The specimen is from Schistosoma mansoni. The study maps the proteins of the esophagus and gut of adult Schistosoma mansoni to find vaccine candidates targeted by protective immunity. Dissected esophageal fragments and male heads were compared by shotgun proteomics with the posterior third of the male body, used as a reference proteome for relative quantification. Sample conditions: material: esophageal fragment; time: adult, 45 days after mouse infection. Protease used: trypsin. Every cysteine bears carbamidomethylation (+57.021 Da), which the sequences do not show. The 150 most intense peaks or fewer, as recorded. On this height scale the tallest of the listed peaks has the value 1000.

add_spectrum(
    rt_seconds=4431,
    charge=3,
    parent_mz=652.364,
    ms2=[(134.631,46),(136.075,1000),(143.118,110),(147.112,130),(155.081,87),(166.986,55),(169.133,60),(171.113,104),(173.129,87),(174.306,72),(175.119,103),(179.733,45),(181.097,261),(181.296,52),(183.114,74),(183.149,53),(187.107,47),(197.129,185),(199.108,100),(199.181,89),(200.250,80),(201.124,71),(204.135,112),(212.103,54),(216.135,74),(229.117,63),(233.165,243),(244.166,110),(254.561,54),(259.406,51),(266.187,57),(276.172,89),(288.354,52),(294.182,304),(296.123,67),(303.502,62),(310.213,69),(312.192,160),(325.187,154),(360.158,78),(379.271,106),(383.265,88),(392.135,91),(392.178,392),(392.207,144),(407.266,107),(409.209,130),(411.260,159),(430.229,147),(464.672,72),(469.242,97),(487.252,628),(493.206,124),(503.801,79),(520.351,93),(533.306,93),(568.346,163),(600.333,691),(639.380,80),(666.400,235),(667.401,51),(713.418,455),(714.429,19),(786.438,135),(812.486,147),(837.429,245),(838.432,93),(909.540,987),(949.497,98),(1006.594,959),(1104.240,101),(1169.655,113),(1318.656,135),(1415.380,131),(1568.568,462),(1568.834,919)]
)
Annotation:
  147.112 y1
  204.135 y2
  430.229 y4
  487.252 y5
  600.333 y6
  713.418 y7
  812.486 y8
  909.540 y9
  1006.594 y10
  503.801 y10^2
  1169.655 y11
  786.438 b7
  949.497 b8
  187.107 y2-NH3
  469.242 y5-H2O
  233.165 a2
  143.118 int. IG-CO
  155.081 int. GP
  169.133 int. PV-CO
  171.113 int. IG
  181.097 int. PT-H2O
  197.129 int. PV
  199.108 int. PT
  294.182 int. PPV
  310.213 int. PVI
  312.192 int. PTL
  360.158 int. FDP
  383.265 int. VIIG
  407.266 int. PPVI
  411.260 int. PTLV
  520.351 int. PPVII
  136.075 Y immonium
Peptide call: IFDPTLVYPPVIIGPEGK (fairly confident, 90%)
Modifications: none
Chemical formula: C95H147N19O25
Monoisotopic mass: 1954.0816 Da
Matched intensity: 59%
Backbone bonds with an ion: 10 of 17
Precursor neutral mass: 1954.070 Da
Order not fixed by the main ion series: I1-V7, P15-E16